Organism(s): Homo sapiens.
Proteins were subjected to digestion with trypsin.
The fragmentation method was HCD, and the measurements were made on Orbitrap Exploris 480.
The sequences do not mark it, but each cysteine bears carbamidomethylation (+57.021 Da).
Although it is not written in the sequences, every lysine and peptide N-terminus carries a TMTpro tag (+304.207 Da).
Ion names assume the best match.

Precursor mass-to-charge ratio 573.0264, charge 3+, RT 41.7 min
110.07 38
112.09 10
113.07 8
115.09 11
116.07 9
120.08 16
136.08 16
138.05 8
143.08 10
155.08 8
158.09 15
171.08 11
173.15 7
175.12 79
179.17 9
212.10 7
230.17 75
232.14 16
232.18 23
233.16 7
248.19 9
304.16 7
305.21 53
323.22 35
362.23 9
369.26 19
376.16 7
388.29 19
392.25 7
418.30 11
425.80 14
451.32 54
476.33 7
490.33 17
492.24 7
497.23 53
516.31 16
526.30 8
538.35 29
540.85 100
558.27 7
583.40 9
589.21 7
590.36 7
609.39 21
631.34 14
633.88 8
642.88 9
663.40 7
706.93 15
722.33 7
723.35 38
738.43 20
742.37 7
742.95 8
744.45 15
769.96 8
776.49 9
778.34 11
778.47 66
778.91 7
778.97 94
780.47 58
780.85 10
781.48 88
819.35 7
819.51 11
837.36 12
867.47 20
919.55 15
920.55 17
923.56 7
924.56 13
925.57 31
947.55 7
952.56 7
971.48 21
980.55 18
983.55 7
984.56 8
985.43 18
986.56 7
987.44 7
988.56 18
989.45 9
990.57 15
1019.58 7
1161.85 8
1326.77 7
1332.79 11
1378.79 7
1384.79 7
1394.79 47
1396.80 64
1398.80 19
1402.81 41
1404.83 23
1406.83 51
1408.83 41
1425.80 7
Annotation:
451.32: y1
538.35: y2
609.39: y3
738.43: y4
867.47: y5
980.55: y6
369.26: b1 2+
425.80: b2 2+
490.33: b3 2+
590.36: b5 2+
633.88: b6 2+
305.21: intact tag
Sequence: KIEEASK
How sure: 0.80
Runners-up: LKEEASK 0.10
Observed mass: 1716.057 Da